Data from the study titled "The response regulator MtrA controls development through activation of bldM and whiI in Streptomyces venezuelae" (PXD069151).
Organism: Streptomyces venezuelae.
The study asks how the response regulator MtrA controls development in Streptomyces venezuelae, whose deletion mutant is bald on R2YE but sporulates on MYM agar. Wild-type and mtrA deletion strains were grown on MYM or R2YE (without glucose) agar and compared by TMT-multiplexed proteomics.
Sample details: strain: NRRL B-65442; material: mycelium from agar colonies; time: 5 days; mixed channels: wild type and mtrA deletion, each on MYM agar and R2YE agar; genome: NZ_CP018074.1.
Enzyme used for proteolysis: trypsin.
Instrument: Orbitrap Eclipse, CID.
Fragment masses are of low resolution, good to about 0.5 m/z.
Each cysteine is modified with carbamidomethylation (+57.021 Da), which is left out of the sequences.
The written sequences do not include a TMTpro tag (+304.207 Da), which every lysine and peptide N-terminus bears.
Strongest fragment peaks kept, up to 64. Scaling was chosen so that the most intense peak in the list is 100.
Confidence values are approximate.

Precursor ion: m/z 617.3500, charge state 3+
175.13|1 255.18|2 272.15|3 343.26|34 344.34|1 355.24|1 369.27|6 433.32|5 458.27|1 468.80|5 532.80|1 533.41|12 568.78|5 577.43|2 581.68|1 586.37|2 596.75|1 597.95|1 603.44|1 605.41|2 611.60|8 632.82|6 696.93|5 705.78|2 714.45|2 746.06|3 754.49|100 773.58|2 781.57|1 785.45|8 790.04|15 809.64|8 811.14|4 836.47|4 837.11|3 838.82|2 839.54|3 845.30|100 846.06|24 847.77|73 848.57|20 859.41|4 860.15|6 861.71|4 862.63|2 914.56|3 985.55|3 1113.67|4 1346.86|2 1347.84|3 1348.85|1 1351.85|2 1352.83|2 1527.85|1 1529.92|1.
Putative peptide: KQAEAQQDAPR 0.99
Modified residues: only the fixed ones | Precursor error: -1.2 ppm | Cleavages seen: 10 of 10 | From protein: 5-hydroxyisourate hydrolase (uraH, A0A5P2CX35) | Residues: 84-94 | Taxon: Streptomyces venezuelae | Precursor neutral mass: 1849.028 Da | Order taken from the database: none
Interpreted peaks:
b8++ 754.49
b2-H2O 847.77
y3 343.26
b9++ 790.04
b4++ 533.41
precursor-H2O+++ 611.60
y7 785.45
b1++ 369.27
b6++ 632.82
b2++ 433.32
b7++ 696.93
b3++ 468.80
b5++ 568.78
y10 1113.67
y9 985.55
y8 914.56
y2 272.15
b10++ 838.82
y2-NH3 255.18
y6 714.45
y5 586.37